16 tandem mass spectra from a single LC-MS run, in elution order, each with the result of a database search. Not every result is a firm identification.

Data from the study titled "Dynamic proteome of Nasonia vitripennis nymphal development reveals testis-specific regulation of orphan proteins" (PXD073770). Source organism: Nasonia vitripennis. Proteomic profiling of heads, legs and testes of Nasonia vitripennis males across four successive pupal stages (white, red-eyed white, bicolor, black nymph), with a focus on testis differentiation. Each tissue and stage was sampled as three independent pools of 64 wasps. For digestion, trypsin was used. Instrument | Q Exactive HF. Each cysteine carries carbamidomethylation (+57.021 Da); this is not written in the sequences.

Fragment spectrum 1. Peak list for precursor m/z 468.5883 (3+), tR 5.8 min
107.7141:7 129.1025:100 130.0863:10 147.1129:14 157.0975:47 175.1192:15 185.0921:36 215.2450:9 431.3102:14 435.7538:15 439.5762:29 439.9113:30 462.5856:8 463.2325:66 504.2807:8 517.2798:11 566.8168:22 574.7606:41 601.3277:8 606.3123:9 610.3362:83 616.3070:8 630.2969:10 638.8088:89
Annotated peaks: none made
Sequence: unidentified

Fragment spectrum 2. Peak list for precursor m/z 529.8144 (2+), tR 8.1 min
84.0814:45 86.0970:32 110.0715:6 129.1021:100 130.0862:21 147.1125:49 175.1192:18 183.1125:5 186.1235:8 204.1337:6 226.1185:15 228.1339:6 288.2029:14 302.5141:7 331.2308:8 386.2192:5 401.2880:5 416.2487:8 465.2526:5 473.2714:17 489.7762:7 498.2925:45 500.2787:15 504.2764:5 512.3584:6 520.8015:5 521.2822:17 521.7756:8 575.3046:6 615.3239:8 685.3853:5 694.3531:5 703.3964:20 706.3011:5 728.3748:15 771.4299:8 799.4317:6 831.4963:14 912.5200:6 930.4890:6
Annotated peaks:
y1+ 147.11
y3+ 331.23
y5+ 575.30
y6+ 703.40
y7+ 831.50
y7++ 416.25
y8++ 473.27
b2+ 228.13
b7+ 799.43
b8+ 912.52
y1-H2O+ 129.10
y1-NH3+ 130.09
y6-H2O+ 685.39
a7+ 771.43
precursor-H2O++ 520.80
int NKKE 500.28
imm K-NH3 84.08
imm L/I 86.10
Sequence: LNKKEDALK (prob. 98%)
Mods: none
Calculated mass: 1057.6132 Da
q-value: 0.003
Order not fixed by the main ion series: E5-D6

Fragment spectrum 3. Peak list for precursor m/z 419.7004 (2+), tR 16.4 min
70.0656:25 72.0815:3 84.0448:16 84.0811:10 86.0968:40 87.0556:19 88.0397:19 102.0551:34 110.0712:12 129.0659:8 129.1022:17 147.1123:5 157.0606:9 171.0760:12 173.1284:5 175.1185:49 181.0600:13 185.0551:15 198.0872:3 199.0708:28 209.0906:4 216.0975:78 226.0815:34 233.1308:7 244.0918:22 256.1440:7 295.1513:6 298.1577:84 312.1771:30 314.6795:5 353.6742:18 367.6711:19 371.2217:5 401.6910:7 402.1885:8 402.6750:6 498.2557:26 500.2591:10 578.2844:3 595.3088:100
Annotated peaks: none made
Sequence: none found

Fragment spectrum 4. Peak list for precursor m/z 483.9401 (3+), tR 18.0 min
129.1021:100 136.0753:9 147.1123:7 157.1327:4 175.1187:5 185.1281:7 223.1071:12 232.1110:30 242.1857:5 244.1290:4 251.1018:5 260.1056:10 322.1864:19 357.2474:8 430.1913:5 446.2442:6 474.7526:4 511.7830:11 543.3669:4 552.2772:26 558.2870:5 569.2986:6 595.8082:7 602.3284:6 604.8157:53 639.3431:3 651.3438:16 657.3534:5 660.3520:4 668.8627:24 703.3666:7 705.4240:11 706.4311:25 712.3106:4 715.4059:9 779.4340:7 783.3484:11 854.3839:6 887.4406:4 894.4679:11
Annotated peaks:
y1+ 175.12
y2+ 322.19
y9++ 604.82
b2+ 242.19
y9-H2O++ 595.81
Sequence: KIWVQLICSFR (prob. 25%)

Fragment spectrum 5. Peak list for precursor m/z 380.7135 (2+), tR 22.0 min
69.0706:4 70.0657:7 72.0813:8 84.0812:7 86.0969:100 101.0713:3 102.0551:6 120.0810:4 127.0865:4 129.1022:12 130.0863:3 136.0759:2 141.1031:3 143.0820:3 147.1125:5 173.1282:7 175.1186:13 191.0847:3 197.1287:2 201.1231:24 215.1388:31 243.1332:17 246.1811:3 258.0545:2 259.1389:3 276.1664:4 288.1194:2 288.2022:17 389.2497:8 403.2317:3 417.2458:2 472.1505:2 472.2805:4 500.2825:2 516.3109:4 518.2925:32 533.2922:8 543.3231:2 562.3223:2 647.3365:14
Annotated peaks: none made
Sequence: unknown

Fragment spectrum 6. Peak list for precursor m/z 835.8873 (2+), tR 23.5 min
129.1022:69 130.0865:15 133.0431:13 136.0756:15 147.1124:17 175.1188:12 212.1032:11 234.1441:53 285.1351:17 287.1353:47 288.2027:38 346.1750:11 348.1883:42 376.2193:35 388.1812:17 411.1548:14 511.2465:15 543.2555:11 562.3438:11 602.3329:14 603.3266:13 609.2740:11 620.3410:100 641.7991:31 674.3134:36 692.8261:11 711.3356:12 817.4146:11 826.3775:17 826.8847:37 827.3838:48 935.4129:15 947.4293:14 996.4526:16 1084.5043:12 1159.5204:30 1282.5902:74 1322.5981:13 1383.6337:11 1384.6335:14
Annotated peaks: none made
Sequence: no peptide assigned
Several fragments fit a peptide of similar m/z: TGQTPTHCIYYNSK, 2+, precursor 835.39. Ions: y1+ 147.11, y2+ 234.14, b3+ 287.14, y3+ 348.19, b4+ 388.18, y5+ 674.31, y7+ 947.43, b9+ 996.45, b10+ 1159.52, y10+ 1282.59, y11+ 1383.63

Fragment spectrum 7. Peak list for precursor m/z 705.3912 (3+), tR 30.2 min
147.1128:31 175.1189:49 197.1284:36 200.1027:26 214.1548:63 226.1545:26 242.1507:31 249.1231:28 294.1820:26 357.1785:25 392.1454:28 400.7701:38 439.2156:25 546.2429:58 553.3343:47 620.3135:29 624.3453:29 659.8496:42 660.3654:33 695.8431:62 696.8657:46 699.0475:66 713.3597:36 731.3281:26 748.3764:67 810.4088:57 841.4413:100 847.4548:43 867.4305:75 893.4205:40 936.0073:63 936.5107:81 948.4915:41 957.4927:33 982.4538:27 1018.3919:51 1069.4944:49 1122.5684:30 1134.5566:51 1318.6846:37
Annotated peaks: none made
Sequence: unknown

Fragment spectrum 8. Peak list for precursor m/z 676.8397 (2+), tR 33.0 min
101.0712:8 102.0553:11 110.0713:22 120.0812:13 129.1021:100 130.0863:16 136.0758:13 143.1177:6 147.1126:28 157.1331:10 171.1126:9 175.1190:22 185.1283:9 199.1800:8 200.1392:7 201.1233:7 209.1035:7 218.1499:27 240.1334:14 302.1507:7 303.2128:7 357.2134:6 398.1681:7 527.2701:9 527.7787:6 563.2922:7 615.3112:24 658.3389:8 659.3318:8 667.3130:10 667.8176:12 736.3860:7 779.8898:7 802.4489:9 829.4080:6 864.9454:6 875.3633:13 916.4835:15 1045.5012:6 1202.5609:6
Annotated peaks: none made
Sequence: unknown

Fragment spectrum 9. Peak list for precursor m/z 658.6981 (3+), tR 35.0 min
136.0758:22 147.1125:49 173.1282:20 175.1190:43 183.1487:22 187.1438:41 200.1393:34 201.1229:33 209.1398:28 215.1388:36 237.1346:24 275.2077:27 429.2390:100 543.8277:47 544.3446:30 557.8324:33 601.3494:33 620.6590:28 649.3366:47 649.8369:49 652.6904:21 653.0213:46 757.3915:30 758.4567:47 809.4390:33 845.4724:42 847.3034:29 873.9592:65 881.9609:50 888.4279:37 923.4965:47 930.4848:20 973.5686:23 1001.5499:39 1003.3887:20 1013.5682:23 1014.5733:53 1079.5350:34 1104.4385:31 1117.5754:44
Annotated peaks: none made
Sequence: not identified

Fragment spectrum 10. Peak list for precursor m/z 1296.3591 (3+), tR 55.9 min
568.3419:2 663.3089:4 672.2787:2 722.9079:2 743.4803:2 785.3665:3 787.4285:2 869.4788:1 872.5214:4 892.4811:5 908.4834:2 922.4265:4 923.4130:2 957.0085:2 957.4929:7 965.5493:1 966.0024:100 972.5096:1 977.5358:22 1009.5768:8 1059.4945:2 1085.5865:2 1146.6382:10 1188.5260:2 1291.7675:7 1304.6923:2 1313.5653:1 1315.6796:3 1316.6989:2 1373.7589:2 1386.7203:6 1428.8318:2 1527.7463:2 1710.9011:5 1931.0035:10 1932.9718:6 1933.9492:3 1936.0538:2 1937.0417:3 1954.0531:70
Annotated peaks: none made
Sequence: unknown

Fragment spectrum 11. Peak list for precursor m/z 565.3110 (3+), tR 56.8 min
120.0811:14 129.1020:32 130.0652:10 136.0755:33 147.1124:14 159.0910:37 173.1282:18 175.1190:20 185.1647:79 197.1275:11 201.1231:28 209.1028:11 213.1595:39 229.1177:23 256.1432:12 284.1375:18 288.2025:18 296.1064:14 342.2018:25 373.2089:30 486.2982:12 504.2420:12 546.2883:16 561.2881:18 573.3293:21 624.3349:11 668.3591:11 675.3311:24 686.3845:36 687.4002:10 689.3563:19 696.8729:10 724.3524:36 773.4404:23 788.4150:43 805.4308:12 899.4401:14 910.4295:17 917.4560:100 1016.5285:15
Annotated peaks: none made
Sequence: no peptide assigned
Several fragments fit a peptide of similar m/z: IVELEEELR, 2+, precursor 565.31. Ions: y1+ 175.12, b2+ 213.16, y2+ 288.20, b3+ 342.20, y4+ 546.29, y5+ 675.33, y6+ 788.42, y7+ 917.46, y8+ 1016.53

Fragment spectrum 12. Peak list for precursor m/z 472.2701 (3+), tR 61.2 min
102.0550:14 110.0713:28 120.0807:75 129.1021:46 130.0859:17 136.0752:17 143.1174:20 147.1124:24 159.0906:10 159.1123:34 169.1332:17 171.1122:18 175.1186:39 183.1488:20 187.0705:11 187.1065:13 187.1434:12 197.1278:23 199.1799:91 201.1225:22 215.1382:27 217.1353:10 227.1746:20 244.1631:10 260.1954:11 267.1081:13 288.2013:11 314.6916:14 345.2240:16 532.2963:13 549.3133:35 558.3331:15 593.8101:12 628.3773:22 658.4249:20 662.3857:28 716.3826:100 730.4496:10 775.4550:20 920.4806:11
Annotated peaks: none made
Sequence: no confident match

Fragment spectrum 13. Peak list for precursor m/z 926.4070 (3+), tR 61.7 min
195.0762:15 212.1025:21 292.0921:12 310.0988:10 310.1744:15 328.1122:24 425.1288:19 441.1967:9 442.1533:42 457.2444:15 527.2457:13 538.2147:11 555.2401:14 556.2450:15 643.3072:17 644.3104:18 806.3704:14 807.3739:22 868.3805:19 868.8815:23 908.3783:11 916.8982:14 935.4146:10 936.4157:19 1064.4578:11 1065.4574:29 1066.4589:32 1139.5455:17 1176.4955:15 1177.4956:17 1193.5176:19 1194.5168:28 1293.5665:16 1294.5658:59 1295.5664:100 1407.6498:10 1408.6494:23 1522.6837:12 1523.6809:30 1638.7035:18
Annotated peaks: none made
Sequence: no reliable match

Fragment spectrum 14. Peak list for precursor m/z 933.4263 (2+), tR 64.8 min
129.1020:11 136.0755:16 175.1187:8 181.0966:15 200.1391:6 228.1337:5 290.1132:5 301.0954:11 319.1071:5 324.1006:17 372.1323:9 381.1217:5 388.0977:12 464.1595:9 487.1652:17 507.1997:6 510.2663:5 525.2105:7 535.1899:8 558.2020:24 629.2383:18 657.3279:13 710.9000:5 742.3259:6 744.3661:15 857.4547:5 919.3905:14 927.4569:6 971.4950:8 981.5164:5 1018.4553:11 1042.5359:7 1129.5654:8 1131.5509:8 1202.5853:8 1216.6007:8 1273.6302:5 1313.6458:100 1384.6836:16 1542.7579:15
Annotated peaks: none made
Sequence: unknown

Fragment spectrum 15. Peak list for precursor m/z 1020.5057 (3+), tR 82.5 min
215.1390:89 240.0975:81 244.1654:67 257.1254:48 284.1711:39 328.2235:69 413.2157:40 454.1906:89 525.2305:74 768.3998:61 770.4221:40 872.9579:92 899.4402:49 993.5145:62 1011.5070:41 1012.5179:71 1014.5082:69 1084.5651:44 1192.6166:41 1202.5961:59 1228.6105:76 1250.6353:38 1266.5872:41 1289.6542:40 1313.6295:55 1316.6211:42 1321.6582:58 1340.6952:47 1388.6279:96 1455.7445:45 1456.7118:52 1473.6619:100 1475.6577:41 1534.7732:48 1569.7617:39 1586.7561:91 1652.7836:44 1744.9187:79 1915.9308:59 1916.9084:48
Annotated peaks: none made
Sequence: unassigned

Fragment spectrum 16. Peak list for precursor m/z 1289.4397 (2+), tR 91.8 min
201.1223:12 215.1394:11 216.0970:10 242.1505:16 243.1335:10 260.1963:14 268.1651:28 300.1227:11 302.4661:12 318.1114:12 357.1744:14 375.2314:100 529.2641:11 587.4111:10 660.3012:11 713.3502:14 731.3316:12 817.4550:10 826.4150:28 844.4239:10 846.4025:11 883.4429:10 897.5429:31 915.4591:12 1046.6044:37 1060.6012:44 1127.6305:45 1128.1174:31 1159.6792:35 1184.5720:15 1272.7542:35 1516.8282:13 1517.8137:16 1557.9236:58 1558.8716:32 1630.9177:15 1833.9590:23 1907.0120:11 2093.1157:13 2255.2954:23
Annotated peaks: none made
Sequence: no confident match